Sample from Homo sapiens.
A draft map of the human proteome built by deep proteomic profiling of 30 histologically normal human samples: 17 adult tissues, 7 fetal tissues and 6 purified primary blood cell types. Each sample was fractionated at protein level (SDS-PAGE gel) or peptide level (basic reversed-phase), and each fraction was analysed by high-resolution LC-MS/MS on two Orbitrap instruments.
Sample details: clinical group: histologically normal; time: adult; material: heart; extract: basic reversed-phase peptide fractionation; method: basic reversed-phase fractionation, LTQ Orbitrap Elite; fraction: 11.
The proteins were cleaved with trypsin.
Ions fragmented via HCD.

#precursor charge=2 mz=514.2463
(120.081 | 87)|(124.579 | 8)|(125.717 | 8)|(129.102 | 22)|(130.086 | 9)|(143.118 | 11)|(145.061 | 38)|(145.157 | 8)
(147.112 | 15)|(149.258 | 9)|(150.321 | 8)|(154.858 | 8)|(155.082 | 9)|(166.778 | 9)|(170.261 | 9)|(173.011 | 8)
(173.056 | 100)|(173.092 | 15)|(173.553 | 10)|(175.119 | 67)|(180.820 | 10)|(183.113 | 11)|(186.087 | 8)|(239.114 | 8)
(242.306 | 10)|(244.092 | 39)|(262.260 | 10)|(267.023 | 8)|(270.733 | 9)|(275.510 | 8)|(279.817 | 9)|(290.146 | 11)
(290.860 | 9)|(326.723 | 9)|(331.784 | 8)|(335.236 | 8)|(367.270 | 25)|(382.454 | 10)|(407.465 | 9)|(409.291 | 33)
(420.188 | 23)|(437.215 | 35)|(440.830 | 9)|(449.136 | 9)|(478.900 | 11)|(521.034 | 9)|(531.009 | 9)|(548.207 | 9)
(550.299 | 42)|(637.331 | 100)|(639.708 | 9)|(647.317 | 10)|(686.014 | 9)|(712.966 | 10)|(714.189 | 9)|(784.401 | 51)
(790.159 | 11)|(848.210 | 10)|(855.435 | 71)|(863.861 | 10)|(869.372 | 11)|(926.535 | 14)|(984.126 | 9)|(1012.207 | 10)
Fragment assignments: 175.119 y1+ +R, 290.146 y2+ +D, 437.215 y3+ +F, 550.299 y4+ +L, 637.331 y5+ +S, 784.401 y6+ +F, 855.435 y7+ +A, 173.056 b1+ +(+43.01)-E, 244.092 b2+ +A, 420.188 y3-NH3+, 145.061 a1+, 120.081 immonium F
Best hit: (+43.01)-EAFSLFDR [99%]
Modified residues: carbamylation on the N-terminus | Elemental formula: C46H66N12O15 | Monoisotopic mass: 1026.4771 Da | Mass error: +1.0 ppm | Explained intensity: 55% | Source protein: Myosin light chain 4 (MYL4, P12829) | Protein positions: 58-65 | Stretches of unproven order: none